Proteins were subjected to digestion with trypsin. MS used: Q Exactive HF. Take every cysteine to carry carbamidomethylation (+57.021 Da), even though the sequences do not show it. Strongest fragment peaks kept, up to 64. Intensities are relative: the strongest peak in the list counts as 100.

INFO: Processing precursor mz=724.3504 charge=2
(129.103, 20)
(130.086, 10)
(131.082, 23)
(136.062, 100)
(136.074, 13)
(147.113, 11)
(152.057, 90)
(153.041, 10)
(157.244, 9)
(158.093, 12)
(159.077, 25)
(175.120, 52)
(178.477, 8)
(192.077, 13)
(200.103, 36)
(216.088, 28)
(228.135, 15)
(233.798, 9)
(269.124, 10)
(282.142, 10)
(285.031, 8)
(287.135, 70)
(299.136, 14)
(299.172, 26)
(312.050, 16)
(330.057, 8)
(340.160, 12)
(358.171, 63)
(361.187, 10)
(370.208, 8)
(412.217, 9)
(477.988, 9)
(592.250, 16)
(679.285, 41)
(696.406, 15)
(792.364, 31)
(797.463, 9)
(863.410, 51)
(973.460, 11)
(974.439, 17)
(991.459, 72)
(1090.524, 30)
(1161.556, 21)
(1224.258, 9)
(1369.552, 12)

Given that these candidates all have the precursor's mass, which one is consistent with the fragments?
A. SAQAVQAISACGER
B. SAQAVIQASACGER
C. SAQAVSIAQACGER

Candidate A: SAQAVQAISACGER.

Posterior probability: 99%
Fragment ions: 131.082 (a2), 158.093 (y1-17), 159.077 (b2), 175.120 (y1), 200.103 (int(AQ)), 228.135 (int(VQ)), 269.124 (b3-18), 287.135 (b3), 299.172 (int(QAV)), 340.160 (b4-18), 358.171 (b4), 361.187 (y3), 370.208 (int(AQAV)), 592.250 (y5), 679.285 (y6), 792.364 (y7), 863.410 (y8), 973.460 (y9-18), 974.439 (y9-17), 991.459 (y9), 1090.524 (y10), 1161.556 (y11)